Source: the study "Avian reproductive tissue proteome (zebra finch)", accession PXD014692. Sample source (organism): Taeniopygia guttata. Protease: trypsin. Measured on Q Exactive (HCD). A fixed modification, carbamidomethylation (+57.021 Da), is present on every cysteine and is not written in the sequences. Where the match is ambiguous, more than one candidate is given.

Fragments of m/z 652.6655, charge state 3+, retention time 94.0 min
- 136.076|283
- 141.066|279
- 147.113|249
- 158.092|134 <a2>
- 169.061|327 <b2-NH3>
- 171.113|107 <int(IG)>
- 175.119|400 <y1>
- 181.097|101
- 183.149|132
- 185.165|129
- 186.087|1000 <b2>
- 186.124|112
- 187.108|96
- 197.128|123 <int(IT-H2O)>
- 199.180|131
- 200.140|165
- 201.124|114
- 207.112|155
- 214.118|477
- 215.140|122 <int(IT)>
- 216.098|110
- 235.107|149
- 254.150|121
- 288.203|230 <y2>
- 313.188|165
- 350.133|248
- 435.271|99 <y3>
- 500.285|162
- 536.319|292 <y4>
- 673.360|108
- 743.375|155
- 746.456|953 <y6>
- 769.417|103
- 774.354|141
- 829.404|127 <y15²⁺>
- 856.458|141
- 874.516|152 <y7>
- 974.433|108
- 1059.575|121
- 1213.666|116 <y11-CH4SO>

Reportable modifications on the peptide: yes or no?
Yes, as follows: oxidation on M9.

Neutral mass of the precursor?
1954.975 Da, found by subtracting 1.00728 from the m/z and multiplying the difference by 3.

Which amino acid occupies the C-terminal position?
Residue: arginine (R).

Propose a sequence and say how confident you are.
ANIGDAHAM[Oxidation]GQQPITFLR
Conf.: 99%
Not ruled out: none

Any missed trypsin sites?
Count: 0.

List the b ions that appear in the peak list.
b2.

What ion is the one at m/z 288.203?
The peak at m/z 288.203 is y2: the last 2 residues (LR), charge 1+.